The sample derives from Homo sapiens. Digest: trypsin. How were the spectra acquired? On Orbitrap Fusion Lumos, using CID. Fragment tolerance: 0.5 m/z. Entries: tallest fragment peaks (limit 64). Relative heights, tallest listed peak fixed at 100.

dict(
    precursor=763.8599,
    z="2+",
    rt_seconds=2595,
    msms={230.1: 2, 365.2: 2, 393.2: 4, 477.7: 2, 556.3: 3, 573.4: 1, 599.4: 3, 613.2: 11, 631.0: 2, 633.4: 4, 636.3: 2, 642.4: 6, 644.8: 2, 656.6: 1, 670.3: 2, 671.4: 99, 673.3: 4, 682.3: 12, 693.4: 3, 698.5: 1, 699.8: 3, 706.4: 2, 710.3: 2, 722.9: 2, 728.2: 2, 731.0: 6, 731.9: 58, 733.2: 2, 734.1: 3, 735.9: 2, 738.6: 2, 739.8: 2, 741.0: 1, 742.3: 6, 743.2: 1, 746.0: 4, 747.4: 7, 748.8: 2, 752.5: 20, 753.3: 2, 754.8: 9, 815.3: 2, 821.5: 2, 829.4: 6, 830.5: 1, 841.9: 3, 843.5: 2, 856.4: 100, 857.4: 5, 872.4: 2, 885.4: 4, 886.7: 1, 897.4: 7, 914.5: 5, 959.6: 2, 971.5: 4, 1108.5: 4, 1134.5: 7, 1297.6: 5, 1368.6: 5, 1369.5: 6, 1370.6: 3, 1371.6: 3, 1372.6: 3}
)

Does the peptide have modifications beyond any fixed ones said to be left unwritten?
Affirmative: a TMT 6/10/11-plex tag on the N-terminus.

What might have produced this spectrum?
  [TMT6plex]-YYDSRPGGYGY, 99%

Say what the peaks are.
y8 (856.4), b3 (671.4), y6 (613.2), parent-H2O 2+ (754.8), y10 (1134.5), b5-NH3 (897.4), b5 (914.5), y8 iso1 (857.4), y9 (971.5), b8-NH3 (1108.5), b1 (393.2), b2 (556.3), a1 (365.2)

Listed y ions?
y6, y8, y9 and y10.